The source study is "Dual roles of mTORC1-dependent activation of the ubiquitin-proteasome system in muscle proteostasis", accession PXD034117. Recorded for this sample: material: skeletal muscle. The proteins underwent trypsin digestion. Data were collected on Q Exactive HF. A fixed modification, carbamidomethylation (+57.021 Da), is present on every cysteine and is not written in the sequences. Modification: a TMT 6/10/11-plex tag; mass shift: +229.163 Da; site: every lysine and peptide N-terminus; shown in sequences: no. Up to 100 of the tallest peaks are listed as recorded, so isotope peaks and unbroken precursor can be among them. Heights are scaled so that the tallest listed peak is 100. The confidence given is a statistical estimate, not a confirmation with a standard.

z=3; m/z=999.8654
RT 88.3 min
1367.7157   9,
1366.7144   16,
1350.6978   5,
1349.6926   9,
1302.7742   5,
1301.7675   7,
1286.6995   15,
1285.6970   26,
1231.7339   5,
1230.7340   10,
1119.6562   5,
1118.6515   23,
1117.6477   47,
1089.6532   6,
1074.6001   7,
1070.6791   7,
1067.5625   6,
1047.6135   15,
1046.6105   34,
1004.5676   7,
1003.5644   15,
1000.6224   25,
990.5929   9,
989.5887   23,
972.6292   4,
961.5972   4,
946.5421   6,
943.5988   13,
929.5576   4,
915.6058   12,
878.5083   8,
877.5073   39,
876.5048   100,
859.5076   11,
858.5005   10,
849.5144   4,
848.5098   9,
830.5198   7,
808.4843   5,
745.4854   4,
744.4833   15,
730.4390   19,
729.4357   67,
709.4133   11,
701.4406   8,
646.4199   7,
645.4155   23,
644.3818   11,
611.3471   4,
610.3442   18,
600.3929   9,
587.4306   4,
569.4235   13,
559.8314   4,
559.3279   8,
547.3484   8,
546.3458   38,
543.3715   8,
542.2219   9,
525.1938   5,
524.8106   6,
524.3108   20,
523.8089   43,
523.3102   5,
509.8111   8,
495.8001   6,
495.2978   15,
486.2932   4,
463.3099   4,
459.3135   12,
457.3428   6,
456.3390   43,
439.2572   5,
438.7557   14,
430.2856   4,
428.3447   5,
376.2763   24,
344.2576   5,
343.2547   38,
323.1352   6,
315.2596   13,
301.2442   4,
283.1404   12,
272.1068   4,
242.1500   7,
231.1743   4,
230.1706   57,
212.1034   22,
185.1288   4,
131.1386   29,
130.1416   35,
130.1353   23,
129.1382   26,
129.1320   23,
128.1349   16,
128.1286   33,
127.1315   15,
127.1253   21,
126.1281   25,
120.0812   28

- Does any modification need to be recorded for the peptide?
  The answer is yes: oxidation on M24.

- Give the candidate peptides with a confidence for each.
  LISGEFIGALAMSEPNAGSDVVSM[Oxidation]K
Estimated probability: 99%

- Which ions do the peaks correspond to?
  876.5048 -> b6; 729.4357 -> b5; 230.1706 -> tag ion; 1117.6477 -> b9; 456.3390 -> b2; 877.5073 -> b6 13C; 343.2547 -> b1; 546.3458 -> y3-64; 130.1416 -> tag reporter; 1046.6105 -> b8; 128.1286 -> tag reporter; 131.1386 -> tag reporter; 120.0812 -> imm F; 129.1382 -> tag reporter; 1285.6970 -> y11-64; 126.1281 -> tag reporter; 376.2763 -> y1; 129.1320 -> tag reporter; 645.4155 -> y4-64; 130.1353 -> tag reporter; 1118.6515 -> b9 13C; 989.5887 -> b7; 212.1034 -> PN internal; 127.1253 -> tag reporter; 730.4390 -> b5 13C; 610.3442 -> y3; 128.1349 -> tag reporter; 1003.5644 -> y8-64; 1047.6135 -> b8 13C; 744.4833 -> y5-64; 127.1315 -> tag reporter; 1286.6995 -> y11-64 13C; 315.2596 -> a1; 283.1404 -> PNA internal; 459.3135 -> y2-64; 709.4133 -> y4; 859.5076 -> y6-64; 858.5005 -> b6-18; 1230.7340 -> b10; 542.2219 -> PNAGSD internal; 990.5929 -> b7 13C; 1349.6926 -> y11; 600.3929 -> b4; 848.5098 -> a6; 701.4406 -> a5; 547.3484 -> y3-64 13C; 878.5083 -> b6 13C2; 543.3715 -> b3; 1301.7675 -> b11; 1074.6001 -> y9-64; 646.4199 -> y4-64 13C; 242.1500 -> IGA internal; 1004.5676 -> y8-64 13C; 457.3428 -> b2 13C; 946.5421 -> y7-64; 1067.5625 -> y8; 1089.6532 -> a9; 1119.6562 -> b9 13C2; 523.3102 -> y2; 1231.7339 -> b10 13C; 1350.6978 -> y11 13C; 428.3447 -> a2; 344.2576 -> b1 13C; 1302.7742 -> b11 13C; 808.4843 -> y5; 611.3471 -> y3 13C; 185.1288 -> AL internal; 961.5972 -> a7; 849.5144 -> a6 13C; 745.4854 -> y5-64 13C; 231.1743 -> tag ion 13C

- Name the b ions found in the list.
  b1, b2, b3, b4, b5, b6, b7, b8, b9, b10 and b11.

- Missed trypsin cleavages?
  None.

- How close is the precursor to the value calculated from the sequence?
  Calculated m/z 999.8608 implies an error of +4.6 ppm.

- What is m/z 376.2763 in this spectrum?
  The ion observed at m/z 376.2763 is y1. It represents the last residue (K), charge 1+.